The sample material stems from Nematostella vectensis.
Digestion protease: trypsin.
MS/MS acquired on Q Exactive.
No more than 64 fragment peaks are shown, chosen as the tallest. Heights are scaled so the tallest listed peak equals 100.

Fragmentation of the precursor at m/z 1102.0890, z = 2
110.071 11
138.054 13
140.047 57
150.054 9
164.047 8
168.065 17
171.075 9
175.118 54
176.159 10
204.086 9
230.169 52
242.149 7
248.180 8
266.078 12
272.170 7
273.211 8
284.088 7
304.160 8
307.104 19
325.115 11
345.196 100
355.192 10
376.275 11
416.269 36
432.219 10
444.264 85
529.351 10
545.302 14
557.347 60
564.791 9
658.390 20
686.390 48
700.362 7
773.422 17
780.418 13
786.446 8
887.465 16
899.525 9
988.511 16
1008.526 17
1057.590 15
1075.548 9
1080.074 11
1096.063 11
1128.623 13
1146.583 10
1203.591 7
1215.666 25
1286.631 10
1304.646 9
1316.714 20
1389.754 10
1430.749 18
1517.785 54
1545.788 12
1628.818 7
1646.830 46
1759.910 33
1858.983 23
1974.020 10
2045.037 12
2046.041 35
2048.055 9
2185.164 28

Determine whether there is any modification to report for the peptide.
Yes, it has a TMT 6/10/11-plex tag on the N-terminus.

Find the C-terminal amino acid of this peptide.
R (arginine).

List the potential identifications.
[TMT6plex]-DVIESNTSAGTLQLLQER [secure]

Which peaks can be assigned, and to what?
ion	m/z
y1	175.118
cleaved tag	230.169
internal LQ	242.149
y2	304.160
b1	345.196
a2	416.269
y3	432.219
b2	444.264
a3	529.351
y4	545.302
b3	557.347
y5	658.390
b4	686.390
b5	773.422
y6	786.446
b6	887.465
y7	899.525
b7	988.511
y9	1057.590
b8	1075.548
y10	1128.623
b9	1146.583
b10	1203.591
y11	1215.666
b11-H2O	1286.631
b11	1304.646
y12	1316.714
y13	1430.749
y14	1517.785
b13	1545.788
y15-H2O	1628.818
y15	1646.830
y16	1759.910
y17	1858.983

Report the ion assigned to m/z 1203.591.
m/z 1203.591 is labelled b10, which refers to the first 10 residues (DVIESNTSAG), charge 1+.

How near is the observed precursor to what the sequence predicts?
The mass error is -2.7 ppm, as the calculated m/z is 1102.0920.

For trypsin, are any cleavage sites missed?
Zero.

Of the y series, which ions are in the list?
y1, y2, y3, y4, y5, y6, y7, y9, y10, y11, y12, y13, y14, y15, y16 and y17.